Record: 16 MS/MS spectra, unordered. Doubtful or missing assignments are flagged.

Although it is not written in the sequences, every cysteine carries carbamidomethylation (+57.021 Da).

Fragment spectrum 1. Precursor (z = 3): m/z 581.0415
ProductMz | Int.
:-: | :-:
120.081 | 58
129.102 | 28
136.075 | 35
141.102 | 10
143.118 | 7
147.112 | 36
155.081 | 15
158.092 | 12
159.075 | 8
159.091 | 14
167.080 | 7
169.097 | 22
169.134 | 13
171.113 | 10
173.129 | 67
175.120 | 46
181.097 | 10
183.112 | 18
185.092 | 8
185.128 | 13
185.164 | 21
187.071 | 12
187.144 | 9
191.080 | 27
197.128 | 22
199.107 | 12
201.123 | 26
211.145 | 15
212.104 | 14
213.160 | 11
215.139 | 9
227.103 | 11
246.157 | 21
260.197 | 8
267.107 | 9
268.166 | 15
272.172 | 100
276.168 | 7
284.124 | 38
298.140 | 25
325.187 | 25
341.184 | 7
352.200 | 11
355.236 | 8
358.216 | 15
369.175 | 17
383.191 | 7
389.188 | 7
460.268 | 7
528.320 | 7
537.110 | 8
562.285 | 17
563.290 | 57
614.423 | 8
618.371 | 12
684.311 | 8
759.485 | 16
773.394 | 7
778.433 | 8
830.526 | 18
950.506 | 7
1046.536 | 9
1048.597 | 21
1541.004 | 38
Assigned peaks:
147.112,y1 +K
260.197,y2 +L
187.144,y3²⁺ +L
614.423,y6 +AGL
1541.004,y15
201.123,b2 +SL
129.102,y1-H2O
183.112,b2-H2O
173.129,a2
Candidates, best first:
#1 SLPARPPVPVLAGLLLK, probability 90%
Formula: C83H145N21O19; Precursor error: +0.1 ppm; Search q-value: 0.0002; Measured neutral mass: 1740.103 Da; Residues whose order the peaks leave open: S1-L2, P3-L11, A12-L14

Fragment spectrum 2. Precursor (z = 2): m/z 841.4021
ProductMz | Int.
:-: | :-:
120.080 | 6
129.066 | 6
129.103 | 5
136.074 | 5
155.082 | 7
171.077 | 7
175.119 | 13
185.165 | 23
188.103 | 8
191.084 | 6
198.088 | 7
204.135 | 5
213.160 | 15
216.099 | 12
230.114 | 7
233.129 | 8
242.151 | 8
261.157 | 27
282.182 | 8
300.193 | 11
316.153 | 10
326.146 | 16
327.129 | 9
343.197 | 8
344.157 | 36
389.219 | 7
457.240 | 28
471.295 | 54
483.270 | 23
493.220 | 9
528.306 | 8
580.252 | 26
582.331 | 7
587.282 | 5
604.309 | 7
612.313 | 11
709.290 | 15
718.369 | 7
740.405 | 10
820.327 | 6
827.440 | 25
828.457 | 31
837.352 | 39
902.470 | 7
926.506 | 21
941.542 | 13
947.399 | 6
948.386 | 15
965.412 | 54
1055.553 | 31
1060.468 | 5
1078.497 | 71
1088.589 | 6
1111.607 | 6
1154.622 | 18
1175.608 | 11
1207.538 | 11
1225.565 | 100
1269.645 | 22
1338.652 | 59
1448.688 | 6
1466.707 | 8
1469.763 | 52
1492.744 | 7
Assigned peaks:
175.119,y1 +R
493.220,y4 +GTC
580.252,y5 +S
709.290,y6 +E
837.352,y7 +Q
965.412,y8 +Q
1078.497,y9 +L
1225.565,y10 +F
1338.652,y11 +L
1466.707,y12 +Q
216.099,b2 +NT
344.157,b3 +Q
457.240,b4 +L
604.309,b5 +F
820.327,y7-NH3
947.399,y8-H2O
948.386,y8-NH3
1448.688,y12-H2O
198.088,b2-H2O
326.146,b3-H2O
327.129,b3-NH3
587.282,b5-NH3
827.440,b7-H2O
188.103,a2
230.114,int(TQ)
242.151,int(QL)
343.197,int(TQL)
389.219,int(QLF)
120.080,imm. F
Candidates, best first:
#1 NTQLFLQQESGTCR, probability 99%
Formula: C69H112N22O25S; Precursor error: +0.4 ppm; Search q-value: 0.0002; Measured neutral mass: 1680.790 Da; Residues whose order the peaks leave open: N1-T2, G11-C13

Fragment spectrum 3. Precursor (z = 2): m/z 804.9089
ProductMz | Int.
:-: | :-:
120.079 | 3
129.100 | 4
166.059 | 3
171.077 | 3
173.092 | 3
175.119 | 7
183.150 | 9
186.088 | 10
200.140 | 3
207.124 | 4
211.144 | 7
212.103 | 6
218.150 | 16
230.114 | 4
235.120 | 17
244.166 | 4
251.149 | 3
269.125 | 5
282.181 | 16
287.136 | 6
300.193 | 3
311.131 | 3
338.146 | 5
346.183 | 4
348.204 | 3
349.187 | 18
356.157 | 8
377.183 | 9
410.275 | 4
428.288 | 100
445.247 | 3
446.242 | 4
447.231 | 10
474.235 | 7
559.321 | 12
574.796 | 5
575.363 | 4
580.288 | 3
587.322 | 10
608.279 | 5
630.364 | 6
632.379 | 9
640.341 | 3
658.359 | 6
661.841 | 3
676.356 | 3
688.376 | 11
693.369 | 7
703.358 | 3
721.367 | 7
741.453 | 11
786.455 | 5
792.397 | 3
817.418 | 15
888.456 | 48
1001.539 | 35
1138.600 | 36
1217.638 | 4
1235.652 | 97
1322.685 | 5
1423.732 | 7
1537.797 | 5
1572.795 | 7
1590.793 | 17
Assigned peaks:
175.119,y1 +R
346.183,y3 +GN
447.231,y4 +T
688.376,y6 +QL
817.418,y7 +E
888.456,y8 +A
1001.539,y9 +L
1138.600,y10 +H
1235.652,y11 +P
1322.685,y12 +S
661.841,y12²⁺
1423.732,y13 +T
186.088,b2 +AN
287.136,b3 +T
608.279,b6 +SPH
721.367,b7 +L
792.397,b8 +A
1217.638,y11-H2O
269.125,b3-H2O
356.157,b4-H2O
703.358,b7-H2O
580.288,a6
693.369,a7
207.124,int(PH-CO)
235.120,int(PH)
251.149,int(HL)
348.204,int(PHL)
Candidates, best first:
#1 ANTSPHLAEQLTGNR, probability 99%
Formula: C66H109N23O24; Precursor error: +1.0 ppm; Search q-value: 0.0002; Measured neutral mass: 1607.803 Da; Residues whose order the peaks leave open: A1-N2, Q10-L11, G13-N14

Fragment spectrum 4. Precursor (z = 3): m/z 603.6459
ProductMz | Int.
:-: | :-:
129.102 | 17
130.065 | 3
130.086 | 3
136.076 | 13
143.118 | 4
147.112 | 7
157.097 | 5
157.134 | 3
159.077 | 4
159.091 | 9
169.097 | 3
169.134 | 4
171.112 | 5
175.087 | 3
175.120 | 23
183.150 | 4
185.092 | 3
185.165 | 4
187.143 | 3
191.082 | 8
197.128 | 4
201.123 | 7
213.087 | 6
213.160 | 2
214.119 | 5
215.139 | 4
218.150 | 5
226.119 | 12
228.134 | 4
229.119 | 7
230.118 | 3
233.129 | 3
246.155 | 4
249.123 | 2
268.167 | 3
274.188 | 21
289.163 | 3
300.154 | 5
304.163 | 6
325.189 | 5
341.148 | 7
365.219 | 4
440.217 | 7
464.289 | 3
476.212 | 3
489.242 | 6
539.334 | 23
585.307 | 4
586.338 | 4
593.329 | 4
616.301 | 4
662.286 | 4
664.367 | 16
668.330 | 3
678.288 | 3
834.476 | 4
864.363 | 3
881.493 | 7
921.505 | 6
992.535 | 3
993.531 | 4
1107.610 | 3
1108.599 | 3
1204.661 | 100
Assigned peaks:
147.112,y1 +K
218.150,y2 +A
365.219,y3 +F
464.289,y4 +V
593.329,y5 +E
664.367,y6 +A
834.476,y8 +GI
921.505,y9 +S
992.535,y10 +A
157.097,b2 +GV
214.119,b3 +G
585.307,b8
130.086,y1-NH3
201.123,y2-NH3
668.330,b9-H2O
129.102,a2
228.134,int(GVA)
300.154,int(AEV)
993.531,y10 iso1
Candidates, best first:
#1 GVGVAGSGTMASGIAEVFAK, probability 99%
Formula: C78H129N21O26S; Precursor error: +1.1 ppm; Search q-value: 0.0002; Measured neutral mass: 1807.916 Da; Residues whose order the peaks leave open: G1-V2, V4-G8, T9-M10, G13-I14

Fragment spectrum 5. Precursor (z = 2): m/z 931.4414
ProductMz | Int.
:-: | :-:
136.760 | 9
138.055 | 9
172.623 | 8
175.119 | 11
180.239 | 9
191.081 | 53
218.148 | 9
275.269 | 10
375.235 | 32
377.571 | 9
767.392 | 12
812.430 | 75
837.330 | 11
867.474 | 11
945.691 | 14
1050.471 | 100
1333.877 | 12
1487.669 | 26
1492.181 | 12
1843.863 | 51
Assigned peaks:
175.119,y1 +R
375.235,y3 +LS
812.430,y8
1050.471,b10
1487.669,b15
Candidates, best first:
#1 GAAEHERPSDGPAPDLSR, probability 60%
#2 something else, probability 40%
Measured neutral mass: 1860.868 Da

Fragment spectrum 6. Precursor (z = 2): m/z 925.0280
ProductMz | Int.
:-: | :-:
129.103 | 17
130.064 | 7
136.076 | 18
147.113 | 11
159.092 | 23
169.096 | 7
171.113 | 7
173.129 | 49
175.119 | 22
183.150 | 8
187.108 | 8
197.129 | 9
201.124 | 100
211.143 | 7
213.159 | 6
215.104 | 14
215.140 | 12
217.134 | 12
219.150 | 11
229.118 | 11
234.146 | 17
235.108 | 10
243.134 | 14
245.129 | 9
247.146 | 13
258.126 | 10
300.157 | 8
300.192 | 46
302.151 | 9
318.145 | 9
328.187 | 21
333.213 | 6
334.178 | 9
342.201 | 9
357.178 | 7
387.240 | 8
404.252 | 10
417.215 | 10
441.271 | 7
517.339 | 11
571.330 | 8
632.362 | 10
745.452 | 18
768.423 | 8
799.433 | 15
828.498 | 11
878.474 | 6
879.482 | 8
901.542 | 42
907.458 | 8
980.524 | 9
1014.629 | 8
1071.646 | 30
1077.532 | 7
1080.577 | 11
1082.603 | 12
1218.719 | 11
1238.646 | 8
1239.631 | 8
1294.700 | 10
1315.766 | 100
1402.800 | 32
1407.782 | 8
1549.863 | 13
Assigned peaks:
147.113,y1 +K
234.146,y2 +S
333.213,y3 +V
404.252,y4 +A
517.339,y5 +L
632.362,y6 +D
745.452,y7 +L
901.542,y9 +GV
1014.629,y10 +L
1071.646,y11 +G
1218.719,y12 +F
1315.766,y13 +P
1402.800,y14 +S
1549.863,y15 +F
201.124,b2 +TV
300.192,b3 +V
129.103,y1-H2O
173.129,a2
169.096,int(VS-H2O)
171.113,int(GL)
187.108,int(VS)
213.159,int(VL)
217.134,int(PF-CO)
219.150,int(VF-CO)
229.118,int(LD)
235.108,int(FS)
245.129,int(PF)
247.146,int(VF)
300.157,int(DLA)
302.151,int(PFG)
328.187,int(VLD)
334.178,int(VFS)
342.201,int(LDL)
441.271,int(VLDL)
571.330,int(PFGLGV)
Candidates, best first:
#1 TVVFSPFGLGVLDLAVSK, probability 99%
Formula: C88H141N19O24; Precursor error: +1.0 ppm; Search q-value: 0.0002; Measured neutral mass: 1848.041 Da; Residues whose order the peaks leave open: T1-V2, G10-V11

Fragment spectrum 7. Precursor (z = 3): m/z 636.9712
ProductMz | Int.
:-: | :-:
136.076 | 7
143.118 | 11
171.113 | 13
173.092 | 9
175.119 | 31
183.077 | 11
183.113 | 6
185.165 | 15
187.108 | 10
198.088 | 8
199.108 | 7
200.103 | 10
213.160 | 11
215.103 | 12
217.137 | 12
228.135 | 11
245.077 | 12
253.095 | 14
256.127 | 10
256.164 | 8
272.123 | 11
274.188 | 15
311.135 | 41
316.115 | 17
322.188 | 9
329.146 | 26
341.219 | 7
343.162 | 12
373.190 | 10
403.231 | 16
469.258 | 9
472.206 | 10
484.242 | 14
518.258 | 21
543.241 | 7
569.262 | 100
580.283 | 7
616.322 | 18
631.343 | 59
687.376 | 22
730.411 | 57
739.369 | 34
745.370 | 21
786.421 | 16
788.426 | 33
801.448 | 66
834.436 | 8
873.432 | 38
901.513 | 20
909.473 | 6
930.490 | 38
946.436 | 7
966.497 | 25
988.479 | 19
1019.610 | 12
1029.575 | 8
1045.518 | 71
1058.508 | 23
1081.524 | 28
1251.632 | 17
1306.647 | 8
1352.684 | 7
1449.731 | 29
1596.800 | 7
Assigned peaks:
175.119,y1 +R
472.206,y3 +HC
569.262,y4 +P
739.369,y6 +GI
909.473,y8 +GI
966.497,y9 +G
1081.524,y10 +D
1251.632,y12 +GL
1352.684,y13 +T
1449.731,y14 +P
329.146,b3 +EAQ
183.077,b2-H2O
311.135,b3-H2O
173.092,a2
228.135,int(GGI)
341.219,int(GIGI)
343.162,int(GLDG)
484.242,int(PTGLD)
Candidates, best first:
#1 EAQMPTGLDGGIGIPHCR, probability 99%
Formula: C79H129N25O26S2; Precursor error: -3.4 ppm; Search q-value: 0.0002; Measured neutral mass: 1907.892 Da; Residues whose order the peaks leave open: E1-Q3, G7-L8, G11-I12, G13-I14, H16-C17

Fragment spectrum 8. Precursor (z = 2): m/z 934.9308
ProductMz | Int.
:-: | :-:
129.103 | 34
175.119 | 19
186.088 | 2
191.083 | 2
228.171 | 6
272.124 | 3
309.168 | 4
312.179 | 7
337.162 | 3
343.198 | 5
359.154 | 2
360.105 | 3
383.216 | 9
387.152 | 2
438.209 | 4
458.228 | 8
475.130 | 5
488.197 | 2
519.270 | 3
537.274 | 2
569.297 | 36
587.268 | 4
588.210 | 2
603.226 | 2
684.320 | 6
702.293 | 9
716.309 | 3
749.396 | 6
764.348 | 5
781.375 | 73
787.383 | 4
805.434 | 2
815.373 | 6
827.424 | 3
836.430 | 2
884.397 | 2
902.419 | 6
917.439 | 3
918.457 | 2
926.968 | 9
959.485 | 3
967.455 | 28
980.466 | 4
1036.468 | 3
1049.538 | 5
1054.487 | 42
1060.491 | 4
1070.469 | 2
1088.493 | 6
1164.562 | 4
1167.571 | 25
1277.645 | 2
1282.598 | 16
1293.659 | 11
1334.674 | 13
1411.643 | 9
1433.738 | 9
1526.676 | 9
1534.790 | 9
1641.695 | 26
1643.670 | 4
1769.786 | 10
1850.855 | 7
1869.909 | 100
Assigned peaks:
175.119,y1 +R
312.179,y2 +H
383.216,y3 +A
569.297,y4 +W
684.320,y5 +D
781.375,y6 +P
967.455,y7 +W
1054.487,y8 +S
1167.571,y9 +L
1282.598,y10 +D
1411.643,y11 +E
1526.676,y12 +D
1641.695,y13 +D
1769.786,y14 +K
228.171,b2 +VK
343.198,b3 +D
458.228,b4 +D
587.268,b5 +E
702.293,b6 +D
815.373,b7 +L
902.419,b8 +S
1088.493,b9 +W
764.348,y6-NH3
1036.468,y8-H2O
884.397,b8-H2O
787.383,a7
1060.491,a9
359.154,int(KDD)
360.105,int(DDE)
475.130,int(DDED)
488.197,int(KDDE)
Candidates, best first:
#1 VKDDEDLSWPDWAHR, probability 99%
Formula: C83H117N23O27; Precursor error: -1.0 ppm; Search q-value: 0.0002; Measured neutral mass: 1867.847 Da; Residues whose order the peaks leave open: none

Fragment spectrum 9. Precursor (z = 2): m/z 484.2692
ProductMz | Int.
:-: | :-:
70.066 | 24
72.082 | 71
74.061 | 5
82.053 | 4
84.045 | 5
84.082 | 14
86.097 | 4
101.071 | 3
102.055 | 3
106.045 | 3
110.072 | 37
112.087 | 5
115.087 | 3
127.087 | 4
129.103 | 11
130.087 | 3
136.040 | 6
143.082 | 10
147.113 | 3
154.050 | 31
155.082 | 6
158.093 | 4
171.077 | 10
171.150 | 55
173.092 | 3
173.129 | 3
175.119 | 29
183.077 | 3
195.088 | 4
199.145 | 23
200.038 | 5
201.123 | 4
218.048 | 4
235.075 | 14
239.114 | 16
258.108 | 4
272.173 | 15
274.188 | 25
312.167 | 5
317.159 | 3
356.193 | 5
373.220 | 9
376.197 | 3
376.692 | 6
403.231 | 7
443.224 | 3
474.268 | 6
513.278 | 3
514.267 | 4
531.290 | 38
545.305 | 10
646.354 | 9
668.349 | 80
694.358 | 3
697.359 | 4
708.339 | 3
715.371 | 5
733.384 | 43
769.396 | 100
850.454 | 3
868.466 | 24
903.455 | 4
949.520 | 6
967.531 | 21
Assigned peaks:
175.119,y1 +R
274.188,y2 +V
403.231,y3 +E
531.290,y4 +Q
668.349,y5 +H
769.396,y6 +T
868.466,y7 +V
199.145,b2 +VV
694.358,b6
158.093,y1-NH3
513.278,y4-H2O
514.267,y4-NH3
376.197,y6-H2O²⁺
376.692,y6-NH3²⁺
850.454,y7-H2O
171.150,a2
967.531,parent
173.129,int(VT-CO)
201.123,int(VT)
239.114,int(TH)
258.108,int(QE)
72.082,imm. V
74.061,imm. T
84.045,imm. E-H2O
101.071,imm. Q
102.055,imm. E
110.072,imm. H
112.087,imm. R-NH3
Candidates, best first:
#1 VVTHQEVR, probability 99%
Formula: C41H70N14O13; Precursor error: -0.9 ppm; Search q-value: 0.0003; Measured neutral mass: 966.524 Da; Residues whose order the peaks leave open: none

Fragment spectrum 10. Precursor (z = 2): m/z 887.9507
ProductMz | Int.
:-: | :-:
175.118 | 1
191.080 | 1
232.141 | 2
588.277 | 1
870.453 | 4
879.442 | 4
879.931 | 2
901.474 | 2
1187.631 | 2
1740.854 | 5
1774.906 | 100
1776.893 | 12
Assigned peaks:
175.118,y1 +R
1187.631,y11
588.277,b6
879.442,parent-NH3²⁺
Candidates, best first:
#1 RGSSAEPQQPPATHGVR, probability 60%
#2 something else, probability 40%
Measured neutral mass: 1773.887 Da

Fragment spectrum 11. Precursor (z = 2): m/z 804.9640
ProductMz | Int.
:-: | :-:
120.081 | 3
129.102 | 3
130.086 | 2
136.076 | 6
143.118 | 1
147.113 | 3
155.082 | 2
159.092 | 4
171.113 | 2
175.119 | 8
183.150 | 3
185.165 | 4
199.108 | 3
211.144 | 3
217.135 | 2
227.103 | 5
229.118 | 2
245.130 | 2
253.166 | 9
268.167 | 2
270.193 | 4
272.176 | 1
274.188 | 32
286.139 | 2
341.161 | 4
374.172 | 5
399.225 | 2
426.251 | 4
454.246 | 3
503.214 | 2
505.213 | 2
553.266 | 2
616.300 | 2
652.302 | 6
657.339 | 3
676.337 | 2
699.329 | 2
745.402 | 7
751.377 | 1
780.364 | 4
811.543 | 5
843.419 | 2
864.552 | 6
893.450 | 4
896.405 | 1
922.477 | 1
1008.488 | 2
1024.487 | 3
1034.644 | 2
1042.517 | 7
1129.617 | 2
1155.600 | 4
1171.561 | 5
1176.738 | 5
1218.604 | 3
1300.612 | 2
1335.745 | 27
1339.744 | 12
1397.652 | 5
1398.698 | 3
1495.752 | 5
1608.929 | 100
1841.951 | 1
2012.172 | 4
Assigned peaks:
175.119,y1 +R
274.188,y2 +V
745.402,y6
1339.744,y12
270.193,b2 +LR
1034.644,b10
1335.745,b12 +WD
657.339,y5-NH3
253.166,b2-NH3
1608.929,parent
268.167,int(PLG)
286.139,int(DAV)
399.225,int(VIDA)
159.092,imm. W
Candidates, best first:
#1 LRPLGVIDAVWDVR, probability 90%
Formula: C74H121N21O19; Precursor error: -0.8 ppm; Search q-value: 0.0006; Measured neutral mass: 1607.913 Da; Residues whose order the peaks leave open: L1-R2, P3-D8, A9-V10, W11-D12

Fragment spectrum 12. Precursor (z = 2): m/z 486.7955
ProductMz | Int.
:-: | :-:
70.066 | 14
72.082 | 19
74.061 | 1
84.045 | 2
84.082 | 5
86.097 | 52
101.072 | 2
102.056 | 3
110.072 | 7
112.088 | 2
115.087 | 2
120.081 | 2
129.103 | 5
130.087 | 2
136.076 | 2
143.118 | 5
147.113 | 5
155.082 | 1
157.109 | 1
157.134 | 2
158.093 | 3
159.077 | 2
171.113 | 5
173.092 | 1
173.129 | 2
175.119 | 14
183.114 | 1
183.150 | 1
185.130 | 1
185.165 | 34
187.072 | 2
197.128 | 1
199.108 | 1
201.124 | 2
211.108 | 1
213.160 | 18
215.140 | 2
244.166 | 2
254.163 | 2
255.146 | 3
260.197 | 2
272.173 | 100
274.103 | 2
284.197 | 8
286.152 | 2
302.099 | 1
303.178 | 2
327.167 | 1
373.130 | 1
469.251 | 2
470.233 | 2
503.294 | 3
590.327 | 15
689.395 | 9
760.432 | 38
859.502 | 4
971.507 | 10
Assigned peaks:
175.119,y1 +R
303.178,y3 +GA
503.294,y5 +SI
590.327,y6 +S
689.395,y7 +V
760.432,y8 +A
859.502,y9 +V
213.160,b2 +IV
284.197,b3 +A
157.109,y1-H2O
158.093,y1-NH3
286.152,y3-NH3
185.165,a2
143.118,int(VA-CO)
171.113,int(VA)
173.129,int(SI-CO)
183.114,int(SI-H2O)
201.124,int(SI)
72.082,imm. V
86.097,imm. L/I
112.088,imm. R-NH3
Candidates, best first:
#1 IVAVSSIGAR, probability 99%
Formula: C42H77N13O13; Precursor error: +0.1 ppm; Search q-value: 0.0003; Measured neutral mass: 971.576 Da; Residues whose order the peaks leave open: S6-I7, G8-A9

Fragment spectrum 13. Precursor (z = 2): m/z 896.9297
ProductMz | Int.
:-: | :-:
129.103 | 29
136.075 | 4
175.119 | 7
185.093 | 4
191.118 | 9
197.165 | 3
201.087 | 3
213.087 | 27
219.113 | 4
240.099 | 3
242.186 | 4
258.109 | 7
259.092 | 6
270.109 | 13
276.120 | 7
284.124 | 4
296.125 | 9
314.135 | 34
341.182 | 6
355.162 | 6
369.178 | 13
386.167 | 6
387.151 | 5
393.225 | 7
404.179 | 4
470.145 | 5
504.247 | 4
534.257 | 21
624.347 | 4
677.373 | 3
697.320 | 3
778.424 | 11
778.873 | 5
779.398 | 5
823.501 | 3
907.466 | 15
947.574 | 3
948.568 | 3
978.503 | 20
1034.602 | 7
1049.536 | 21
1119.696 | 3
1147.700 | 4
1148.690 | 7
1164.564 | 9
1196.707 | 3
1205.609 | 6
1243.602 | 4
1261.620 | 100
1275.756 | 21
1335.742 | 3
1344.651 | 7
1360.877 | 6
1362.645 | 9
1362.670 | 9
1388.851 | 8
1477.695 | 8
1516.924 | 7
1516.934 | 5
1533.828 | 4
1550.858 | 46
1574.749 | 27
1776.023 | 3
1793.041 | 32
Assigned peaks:
175.119,y1 +R
393.225,y3 +FA
677.373,y6 +NAV
778.424,y7 +T
907.466,y8 +E
978.503,y9 +A
1049.536,y10 +A
1164.564,y11 +D
1261.620,y12 +P
1362.670,y13 +T
1477.695,y14 +D
1574.749,y15 +P
219.113,b2 +AF
1243.602,y12-H2O
1344.651,y13-H2O
778.873,y15-H2O²⁺
191.118,a2
258.109,int(DAA)
284.124,int(PDA)
296.125,int(PDT-H2O)
314.135,int(PDT)
355.162,int(PDAA)
387.151,int(DAAE)
Candidates, best first:
#1 AFPDTPDAAETNAVFAR, probability 99%
Formula: C79H117N21O27; Precursor error: +1.2 ppm; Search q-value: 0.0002; Measured neutral mass: 1791.845 Da; Residues whose order the peaks leave open: A1-F2, N12-V14, F15-A16

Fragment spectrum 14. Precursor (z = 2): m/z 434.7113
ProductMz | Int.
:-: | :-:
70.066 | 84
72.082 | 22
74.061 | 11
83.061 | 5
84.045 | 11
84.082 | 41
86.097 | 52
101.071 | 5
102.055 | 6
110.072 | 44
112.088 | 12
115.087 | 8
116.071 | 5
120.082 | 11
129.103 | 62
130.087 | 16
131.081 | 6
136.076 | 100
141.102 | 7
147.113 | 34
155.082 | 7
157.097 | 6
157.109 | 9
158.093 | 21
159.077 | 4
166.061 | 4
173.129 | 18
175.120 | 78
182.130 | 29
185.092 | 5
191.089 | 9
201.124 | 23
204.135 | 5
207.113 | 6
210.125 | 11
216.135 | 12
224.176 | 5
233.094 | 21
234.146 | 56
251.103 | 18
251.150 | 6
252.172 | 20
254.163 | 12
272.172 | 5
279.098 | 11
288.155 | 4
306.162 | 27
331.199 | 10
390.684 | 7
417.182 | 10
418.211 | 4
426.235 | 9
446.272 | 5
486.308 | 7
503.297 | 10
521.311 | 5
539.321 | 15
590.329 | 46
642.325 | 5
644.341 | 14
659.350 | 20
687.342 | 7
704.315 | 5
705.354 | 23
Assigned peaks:
175.120,y1 +R
446.272,y4 +ASI
503.297,y5 +G
590.329,y6 +S
705.354,y7 +D
279.098,b2 +YD
157.109,y1-H2O
158.093,y1-NH3
687.342,y7-H2O
251.103,a2
86.097,imm. L/I
112.088,imm. R-NH3
136.076,imm. Y
Candidates, best first:
#1 YDSGASIR, probability 99%
Formula: C36H57N11O14; Precursor error: -0.7 ppm; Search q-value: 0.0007; Measured neutral mass: 867.408 Da; Residues whose order the peaks leave open: A5-I7

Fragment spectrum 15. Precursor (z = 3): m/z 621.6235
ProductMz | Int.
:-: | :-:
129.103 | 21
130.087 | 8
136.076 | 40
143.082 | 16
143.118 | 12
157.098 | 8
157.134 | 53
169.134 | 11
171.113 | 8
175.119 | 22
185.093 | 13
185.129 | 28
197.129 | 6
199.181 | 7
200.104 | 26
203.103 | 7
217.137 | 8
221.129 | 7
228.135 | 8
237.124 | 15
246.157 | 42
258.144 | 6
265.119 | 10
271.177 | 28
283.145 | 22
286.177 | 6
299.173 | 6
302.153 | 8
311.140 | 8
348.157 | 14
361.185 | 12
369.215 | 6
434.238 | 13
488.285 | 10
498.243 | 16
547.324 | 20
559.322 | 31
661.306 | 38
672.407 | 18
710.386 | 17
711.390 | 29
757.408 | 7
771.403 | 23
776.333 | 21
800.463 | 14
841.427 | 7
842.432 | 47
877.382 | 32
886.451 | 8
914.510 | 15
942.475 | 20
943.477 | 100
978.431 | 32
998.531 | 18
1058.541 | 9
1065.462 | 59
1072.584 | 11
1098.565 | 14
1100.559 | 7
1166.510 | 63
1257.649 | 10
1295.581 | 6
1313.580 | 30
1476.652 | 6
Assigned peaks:
175.119,y1 +R
246.157,y2 +A
361.185,y3 +D
498.243,y4 +H
661.306,y5 +Y
776.333,y6 +D
877.382,y7 +T
978.431,y8 +T
1065.462,y9 +S
1166.510,y10 +T
1313.580,y11 +F
1476.652,y12 +Y
185.129,b2 +AL
286.177,b3 +T
369.215,b4-H2O
157.134,a2
185.093,int(TT-H2O)
203.103,int(TT)
237.124,int(TY-CO)
265.119,int(TY)
283.145,int(YF-CO)
311.140,int(YF)
136.076,imm. Y
Candidates, best first:
#1 ALTTYFTSTTDYHDAR, probability 99%
Formula: C82H119N21O29; Precursor error: +0.2 ppm; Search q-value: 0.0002; Measured neutral mass: 1861.849 Da; Residues whose order the peaks leave open: A1-L2

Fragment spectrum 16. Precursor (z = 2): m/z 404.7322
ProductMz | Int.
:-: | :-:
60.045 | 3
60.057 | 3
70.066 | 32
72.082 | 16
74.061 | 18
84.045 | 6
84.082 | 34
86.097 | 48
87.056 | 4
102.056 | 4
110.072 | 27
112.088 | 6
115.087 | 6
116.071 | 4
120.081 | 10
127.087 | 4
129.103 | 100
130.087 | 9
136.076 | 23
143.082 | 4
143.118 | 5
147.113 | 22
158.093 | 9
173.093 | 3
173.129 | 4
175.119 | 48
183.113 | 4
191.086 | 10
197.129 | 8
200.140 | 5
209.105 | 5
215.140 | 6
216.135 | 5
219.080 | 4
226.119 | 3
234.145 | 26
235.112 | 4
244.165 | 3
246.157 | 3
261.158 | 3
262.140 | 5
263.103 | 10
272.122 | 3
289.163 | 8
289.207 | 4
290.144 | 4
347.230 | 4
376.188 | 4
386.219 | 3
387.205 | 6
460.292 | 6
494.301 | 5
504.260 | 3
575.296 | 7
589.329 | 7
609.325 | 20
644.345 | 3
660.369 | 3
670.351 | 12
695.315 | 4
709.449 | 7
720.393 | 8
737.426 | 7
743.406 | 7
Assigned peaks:
147.113,y1 +K
234.145,y2 +S
347.230,y3 +L
494.301,y4 +F
609.325,y5 +D
737.426,y6 +K
200.140,b2 +AK
129.103,y1-H2O
130.087,y1-NH3
216.135,y2-H2O
720.393,y6-NH3
183.113,b2-NH3
644.345,b6-H2O
376.188,int(DFL)
60.045,imm. S
84.082,imm. K-NH3
86.097,imm. L/I
120.081,imm. F
Candidates, best first:
#1 AKDFLSK, probability 99%
Formula: C37H61N9O11; Precursor error: +1.0 ppm; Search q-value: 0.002; Measured neutral mass: 807.450 Da; Residues whose order the peaks leave open: none

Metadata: The sample comes from Streptomyces rimosus subsp. rimosus. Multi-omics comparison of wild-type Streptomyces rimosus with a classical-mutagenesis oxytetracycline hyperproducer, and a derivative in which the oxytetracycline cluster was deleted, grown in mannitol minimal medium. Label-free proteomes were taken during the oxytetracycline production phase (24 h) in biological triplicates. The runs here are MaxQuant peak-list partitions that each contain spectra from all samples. Proteins were subjected to digestion with trypsin. Note that the instrument was Q Exactive HF. Note that fragments of known charge are reported as if singly charged.